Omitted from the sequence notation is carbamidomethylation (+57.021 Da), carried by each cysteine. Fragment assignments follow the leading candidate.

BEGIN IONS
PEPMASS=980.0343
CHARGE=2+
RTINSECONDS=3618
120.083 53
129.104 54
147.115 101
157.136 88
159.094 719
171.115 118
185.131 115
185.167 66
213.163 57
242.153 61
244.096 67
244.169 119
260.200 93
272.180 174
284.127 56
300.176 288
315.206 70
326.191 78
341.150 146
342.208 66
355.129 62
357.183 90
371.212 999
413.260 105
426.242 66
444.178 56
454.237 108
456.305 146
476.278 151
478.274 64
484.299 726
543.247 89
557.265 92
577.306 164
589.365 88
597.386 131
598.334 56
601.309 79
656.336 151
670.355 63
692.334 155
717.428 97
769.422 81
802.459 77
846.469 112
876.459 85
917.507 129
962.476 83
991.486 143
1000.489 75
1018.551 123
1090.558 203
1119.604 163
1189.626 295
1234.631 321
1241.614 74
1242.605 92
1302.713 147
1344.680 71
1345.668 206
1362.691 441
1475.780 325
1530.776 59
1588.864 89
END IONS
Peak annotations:
129.10 → y1-H2O
147.12 → y1
157.14 → a2
159.09 → Imm-W
185.13 → b2
242.15 → int. IQ
244.10 → int. QD
260.20 → y2
272.18 → int. IW-CO
300.18 → int. IW
357.18 → int. IQD
371.21 → b3
413.26 → int. IWL
456.31 → a4
476.28 → y4
484.30 → b4
589.37 → y5
597.39 → b5
717.43 → y6
846.47 → y7
917.51 → y8
1018.55 → y9
1119.60 → y10
1234.63 → y11
1344.68 → y12-H2O
1345.67 → y12-NH3
1362.69 → y12
1475.78 → y13
1588.86 → y14
Peptide call: AIWLIQDTTAEQLSELK
Estimated probability: 0.90
Mods: none; Elemental formula: C88H143N21O29; Theoretical neutral mass: 1958.0361 Da; Mass error: +9.2 ppm; Bonds covered: 14 of 16; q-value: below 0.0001; From protein: Hydroxyacid dehydrogenase (CKN69_07155, A0A7Z8G4I7); Location: 4-20; Organism: Carnobacterium divergens; Neutral mass: 1958.054 Da; Residues whose order the peaks leave open: A1-I2, S14-E15

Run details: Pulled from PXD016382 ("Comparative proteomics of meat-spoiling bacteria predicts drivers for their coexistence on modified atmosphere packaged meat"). The sample: material: bacterial cells; medium: meat simulation medium; time: exponential growth phase. Peptides were produced with trypsin as the protease. Spectra were acquired by HCD fragmentation; the instrument was Q Exactive HF-X.